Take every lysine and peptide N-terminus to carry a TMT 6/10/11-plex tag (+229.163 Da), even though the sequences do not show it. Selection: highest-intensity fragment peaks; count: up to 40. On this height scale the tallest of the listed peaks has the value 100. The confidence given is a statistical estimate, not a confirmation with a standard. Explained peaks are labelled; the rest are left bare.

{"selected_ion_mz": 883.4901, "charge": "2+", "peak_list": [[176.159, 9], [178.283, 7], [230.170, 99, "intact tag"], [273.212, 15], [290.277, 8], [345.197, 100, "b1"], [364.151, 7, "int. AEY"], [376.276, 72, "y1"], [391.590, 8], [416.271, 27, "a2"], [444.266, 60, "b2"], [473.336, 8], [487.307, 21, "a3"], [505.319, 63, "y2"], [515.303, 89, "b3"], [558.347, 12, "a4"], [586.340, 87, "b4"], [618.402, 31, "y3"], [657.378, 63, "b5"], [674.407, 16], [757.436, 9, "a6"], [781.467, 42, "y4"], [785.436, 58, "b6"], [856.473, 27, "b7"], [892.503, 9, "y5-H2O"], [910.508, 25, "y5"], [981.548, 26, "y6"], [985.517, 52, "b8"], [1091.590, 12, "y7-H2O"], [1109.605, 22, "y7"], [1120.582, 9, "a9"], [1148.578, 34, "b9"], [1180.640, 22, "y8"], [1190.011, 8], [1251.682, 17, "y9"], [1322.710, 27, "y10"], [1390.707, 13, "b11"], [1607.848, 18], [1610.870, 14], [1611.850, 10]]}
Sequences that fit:
1. DVAAAQAEYIEK, high
Modified residues: only the fixed ones; Molecular formula: C73[13C]8H130N16[15N]2O25; Share of listed intensity explained: 90%; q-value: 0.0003; From protein: Propionyl-CoA carboxylase beta chain, mitochondrial (PCCB, A0A8C0RHF3); Residues: 502-513; Protein's organism: Canis lupus; Measured neutral mass: 1764.966 Da

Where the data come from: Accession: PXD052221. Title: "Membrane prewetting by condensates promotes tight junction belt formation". The sample derives from Canis lupus familiaris. Recorded for this sample: strain: MDCK-II. The sample was digested using trypsin. What were the spectra measured on? Orbitrap Fusion Lumos.